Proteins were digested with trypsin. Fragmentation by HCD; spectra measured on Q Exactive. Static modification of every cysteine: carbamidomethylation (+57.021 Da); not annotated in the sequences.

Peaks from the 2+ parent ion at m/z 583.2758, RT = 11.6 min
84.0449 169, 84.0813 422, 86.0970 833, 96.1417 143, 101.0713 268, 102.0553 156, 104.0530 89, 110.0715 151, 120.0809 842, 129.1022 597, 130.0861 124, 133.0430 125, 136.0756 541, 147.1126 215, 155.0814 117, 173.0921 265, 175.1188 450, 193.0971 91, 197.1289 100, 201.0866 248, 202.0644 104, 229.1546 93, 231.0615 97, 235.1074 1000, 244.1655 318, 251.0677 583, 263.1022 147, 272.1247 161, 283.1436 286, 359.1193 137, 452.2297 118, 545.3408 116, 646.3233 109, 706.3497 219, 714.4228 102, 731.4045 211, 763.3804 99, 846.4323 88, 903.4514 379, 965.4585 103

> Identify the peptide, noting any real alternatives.
DFGDADEIKR
Posterior probability: 99%
Other possibilities: none close

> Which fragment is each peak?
{"y(1)": 175.1188, "y(4)": 545.3408, "y(6)": 731.4045, "y(7)": 846.4323, "y(8)": 903.4514, "y(8)(2+)": 452.2297, "b(2)": 263.1022, "a(2)": 235.1074, "int GDAD": 359.1193, "E-H2O immonium": 84.0449, "K-NH3 immonium": 84.0813, "L/I immonium": 86.0970, "E immonium": 102.0553, "F immonium": 120.0809}

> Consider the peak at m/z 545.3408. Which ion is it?
The ion y(4) accounts for m/z 545.3408: the last 4 residues (EIKR), charge 1+.